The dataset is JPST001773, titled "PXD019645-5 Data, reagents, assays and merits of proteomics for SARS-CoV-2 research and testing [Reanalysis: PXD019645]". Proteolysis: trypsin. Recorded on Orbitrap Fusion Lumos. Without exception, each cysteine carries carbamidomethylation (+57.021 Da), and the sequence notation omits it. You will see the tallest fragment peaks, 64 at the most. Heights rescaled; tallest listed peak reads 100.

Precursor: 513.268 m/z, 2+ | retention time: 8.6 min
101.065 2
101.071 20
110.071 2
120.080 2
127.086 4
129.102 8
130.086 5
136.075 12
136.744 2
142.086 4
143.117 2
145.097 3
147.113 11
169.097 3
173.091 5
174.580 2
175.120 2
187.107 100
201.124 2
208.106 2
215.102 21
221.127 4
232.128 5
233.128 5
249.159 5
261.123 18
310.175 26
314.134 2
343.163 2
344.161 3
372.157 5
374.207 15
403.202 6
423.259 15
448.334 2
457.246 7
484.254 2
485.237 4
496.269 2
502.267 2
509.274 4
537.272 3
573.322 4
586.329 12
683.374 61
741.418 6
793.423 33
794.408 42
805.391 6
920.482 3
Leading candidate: DVQPYLYK
How sure: very strong, 99%
Lower-ranked matches: none in contention
Modifications: none
Monoisotopic mass: 1024.5229 Da
Intensity explained: 71%
Bonds covered: 5 of 7
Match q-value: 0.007
Order not fixed by the main ion series: D1-V2, P4-Y5
Interpreted peaks:
mz,ion
187.107,a2
683.374,y5
794.408,y6-NH3
310.175,y2
215.102,b2
101.071,imm Q
261.123,int PY
374.207,int PYL
423.259,y3
136.075,imm Y
147.113,y1
129.102,y1-H2O
130.086,y1-NH3
233.128,int PY-CO
537.272,int PYLY
343.163,b3
502.267,int QPYL